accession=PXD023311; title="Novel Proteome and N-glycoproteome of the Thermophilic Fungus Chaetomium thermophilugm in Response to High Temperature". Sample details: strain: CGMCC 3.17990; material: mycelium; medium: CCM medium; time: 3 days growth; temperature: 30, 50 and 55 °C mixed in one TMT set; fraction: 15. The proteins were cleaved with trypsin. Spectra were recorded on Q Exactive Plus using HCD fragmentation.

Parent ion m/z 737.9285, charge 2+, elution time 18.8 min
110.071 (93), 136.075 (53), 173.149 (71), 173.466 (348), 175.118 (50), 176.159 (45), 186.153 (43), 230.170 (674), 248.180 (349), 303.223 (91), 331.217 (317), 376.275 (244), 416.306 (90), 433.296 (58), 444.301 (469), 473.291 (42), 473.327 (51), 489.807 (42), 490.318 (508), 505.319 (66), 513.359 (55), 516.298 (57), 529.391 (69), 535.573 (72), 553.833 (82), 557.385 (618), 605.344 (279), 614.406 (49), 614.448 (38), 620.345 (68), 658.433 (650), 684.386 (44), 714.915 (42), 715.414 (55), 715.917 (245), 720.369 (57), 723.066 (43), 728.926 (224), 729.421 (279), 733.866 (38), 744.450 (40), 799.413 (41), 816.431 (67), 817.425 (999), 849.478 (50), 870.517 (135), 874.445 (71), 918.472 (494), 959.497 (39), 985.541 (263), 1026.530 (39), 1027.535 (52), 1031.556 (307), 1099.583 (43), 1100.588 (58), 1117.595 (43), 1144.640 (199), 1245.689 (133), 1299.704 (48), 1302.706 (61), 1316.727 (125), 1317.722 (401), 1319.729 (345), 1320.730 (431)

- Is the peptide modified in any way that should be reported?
  Yes, list a TMT 6/10/11-plex tag on the N-terminus and a TMT 6/10/11-plex tag on K9.

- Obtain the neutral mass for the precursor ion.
  Neutral mass: 1473.842 Da; formula: (m/z − 1.00728) × 2.

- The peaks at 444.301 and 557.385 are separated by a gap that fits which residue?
  Gap: 113.084 | Match: leucine or isoleucine (L/I) | Residue mass: 113.084

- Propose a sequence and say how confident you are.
  (+229.16)-TLLTPDDNK(+229.16) (near certain)

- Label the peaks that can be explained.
  376.275 -> y1 | 490.318 -> y2 | 605.344 -> y3 | 720.369 -> y4 | 817.425 -> y5 | 918.472 -> y6 | 1031.556 -> y7 | 1144.640 -> y8 | 331.217 -> b1 | 444.301 -> b2 | 557.385 -> b3 | 658.433 -> b4 | 870.517 -> b6 | 985.541 -> b7 | 1099.583 -> b8 | 473.291 -> y2-NH3 | 799.413 -> y5-H2O | 303.223 -> a1 | 416.306 -> a2 | 529.391 -> a3 | 728.926 -> p-H2O²⁺ | 729.421 -> p-NH3²⁺ | 230.170 -> intact tag | 1100.588 -> b8 13C

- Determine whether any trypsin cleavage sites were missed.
  Missed sites: 0.

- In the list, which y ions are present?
  y1, y2, y3, y4, y5, y6, y7 and y8.

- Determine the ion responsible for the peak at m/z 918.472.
  The signal at m/z 918.472 corresponds to y6, namely the last 6 residues (TPDDNK), charge 1+.